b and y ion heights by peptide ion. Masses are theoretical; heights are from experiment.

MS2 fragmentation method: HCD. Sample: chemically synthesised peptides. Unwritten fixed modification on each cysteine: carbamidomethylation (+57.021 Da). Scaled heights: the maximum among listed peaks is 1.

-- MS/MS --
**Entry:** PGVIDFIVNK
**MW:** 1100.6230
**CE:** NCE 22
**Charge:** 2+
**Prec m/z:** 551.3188
147.113:0.17 = y1+
155.081:0.60 = b2+
254.150:1.00 = b3+
261.156:0.51 = y2+
360.224:0.23 = y3+
367.234:0.52 = b4+
473.308:0.10 = y4+
482.261:0.67 = b5+
620.377:0.69 = y5+
629.329:0.14 = b6+
735.404:0.83 = y6+
742.413:0.23 = b7+
841.482:0.27 = b8+
848.488:0.74 = y7+
947.556:0.37 = y8+
955.525:0.15 = b9+
1004.578:0.59 = y9+

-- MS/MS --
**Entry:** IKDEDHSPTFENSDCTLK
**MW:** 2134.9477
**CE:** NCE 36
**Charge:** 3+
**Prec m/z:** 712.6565
147.113:1.00 = y1+
260.197:0.58 = y2+
357.213:0.32 = b3+
361.245:0.29 = y3+
521.275:0.65 = y4+
636.302:0.35 = y5+
723.334:0.65 = y6+
825.374:0.40 = b7+
837.377:0.69 = y7+
966.420:0.75 = y8+
1113.488:0.33 = y9+
1214.536:0.26 = y10+
1311.589:0.41 = y11+

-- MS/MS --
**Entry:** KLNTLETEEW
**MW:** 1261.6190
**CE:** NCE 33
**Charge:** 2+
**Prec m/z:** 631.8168
205.097:1.00 = y1+
242.186:0.03 = b2+
334.140:0.09 = y2+
356.229:0.07 = b3+
457.277:0.07 = b4+
529.772:0.01 = b9++
564.230:0.01 = y4+
570.361:0.14 = b5+
699.404:0.21 = b6+
800.451:0.12 = b7+
929.494:0.29 = b8+
1058.536:0.31 = b9+